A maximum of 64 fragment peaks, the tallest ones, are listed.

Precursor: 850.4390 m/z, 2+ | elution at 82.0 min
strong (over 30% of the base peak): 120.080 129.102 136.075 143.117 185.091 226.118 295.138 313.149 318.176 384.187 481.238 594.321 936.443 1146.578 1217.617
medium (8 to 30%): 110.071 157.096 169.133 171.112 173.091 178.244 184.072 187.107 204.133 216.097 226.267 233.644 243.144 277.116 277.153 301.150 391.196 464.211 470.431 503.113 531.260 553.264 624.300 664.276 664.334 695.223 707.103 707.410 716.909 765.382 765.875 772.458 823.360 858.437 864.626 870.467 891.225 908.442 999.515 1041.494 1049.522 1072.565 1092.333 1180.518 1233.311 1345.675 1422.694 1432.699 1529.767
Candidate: GLPSQAFEYILYNKG, 99%
Calculated mass: 1698.8617 Da
Precursor error: +1.0 ppm
Protein match: Pro-cathepsin H (CTSH, P09668)
Position in protein: 184-198
Protein's organism: Homo sapiens
Residues whose order the peaks leave open: G1-L2, K14-G15
Fragment annotation: {"204.133": "y2", "318.176": "y3", "481.238": "y4", "594.321": "y5", "707.410": "y6", "870.467": "y7", "999.515": "y8", "1146.578": "y9", "1217.617": "y10", "1345.675": "y11", "1432.699": "y12", "1529.767": "y13", "765.382": "y13^2", "171.112": "b2", "187.107": "y2-NH3", "301.150": "y3-NH3", "464.211": "y4-NH3", "664.334": "y11-H2O^2", "143.117": "a2", "157.096": "int(PS-CO)", "185.091": "int(PS)", "216.097": "int(SQ)", "243.144": "int(NK)", "277.116": "int(FE)", "277.153": "int(YI)", "295.138": "int(PSQ-H2O)", "313.149": "int(PSQ)", "384.187": "int(PSQA)", "391.196": "int(LYN)", "553.264": "int(FEYI)", "120.080": "imm F", "136.075": "imm Y"}

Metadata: Derived from Homo sapiens. Sample conditions: material: tumor tissue; clinical group: clear cell renal cell carcinoma; extract: HLA class II peptides (Tü39 and L243 immunoprecipitation). The analysis was done without digesting the sample with a protease. The instrument was LTQ Orbitrap, and the fragmentation method was HCD.